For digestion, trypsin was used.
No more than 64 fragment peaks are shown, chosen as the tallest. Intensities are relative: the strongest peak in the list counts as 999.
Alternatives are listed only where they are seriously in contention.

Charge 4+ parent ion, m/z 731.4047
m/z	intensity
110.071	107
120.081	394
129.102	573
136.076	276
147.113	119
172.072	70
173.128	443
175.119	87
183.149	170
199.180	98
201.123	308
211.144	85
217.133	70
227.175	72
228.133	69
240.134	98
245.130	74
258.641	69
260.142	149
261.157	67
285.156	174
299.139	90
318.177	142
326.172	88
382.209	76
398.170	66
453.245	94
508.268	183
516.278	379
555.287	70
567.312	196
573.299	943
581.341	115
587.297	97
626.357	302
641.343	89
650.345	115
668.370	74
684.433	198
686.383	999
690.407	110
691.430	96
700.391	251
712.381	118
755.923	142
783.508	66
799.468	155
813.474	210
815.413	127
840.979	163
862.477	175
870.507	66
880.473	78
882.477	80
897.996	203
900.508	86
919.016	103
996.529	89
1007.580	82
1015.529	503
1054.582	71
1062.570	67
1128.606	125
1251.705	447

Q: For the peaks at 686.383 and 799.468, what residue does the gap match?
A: They sit 113.085 apart, and that matches leucine or isoleucine (L/I) (residue mass 113.084).

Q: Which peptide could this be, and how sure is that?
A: TVEKEILSDINGIMKPGLNAILGPTGGGK (high, 99%)

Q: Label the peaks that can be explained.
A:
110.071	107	?
120.081	394	?
129.102	573	y1-H2O
136.076	276	?
147.113	119	y1
172.072	70	int NG
173.128	443	a2
175.119	87	?
183.149	170	?
199.180	98	int IL-CO
201.123	308	b2
211.144	85	?
217.133	70	?
227.175	72	int IL
228.133	69	int IN
240.134	98	?
245.130	74	int IM
258.641	69	y6^2+
260.142	149	int MK
261.157	67	y3
285.156	174	int ING
299.139	90	?
318.177	142	y4
326.172	88	?
382.209	76	int PGLN
398.170	66	?
453.245	94	int PGLNA
508.268	183	b9^2+
516.278	379	y6
555.287	70	y7-H2O
567.312	196	?
573.299	943	y7
581.341	115	?
587.297	97	b5
626.357	302	y14^2+
641.343	89	b12-H2O^2+
650.345	115	b12^2+
668.370	74	y8-H2O
684.433	198	?
686.383	999	y8
690.407	110	y15^2+
691.430	96	?
700.391	251	b6
712.381	118	?
755.923	142	y16^2+
783.508	66	?
799.468	155	y9
813.474	210	b7
815.413	127	?
840.979	163	y18^2+
862.477	175	?
870.507	66	y10
880.473	78	?
882.477	80	?
897.996	203	y19^2+
900.508	86	b8
919.016	103	?
996.529	89	?
1007.580	82	?
1015.529	503	b9
1054.582	71	?
1062.570	67	b20^2+
1128.606	125	b10
1251.705	447	y14

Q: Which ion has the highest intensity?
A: The ion at m/z 686.383 is y8, corresponding to the last 8 residues (LGPTGGGK), charge 1+.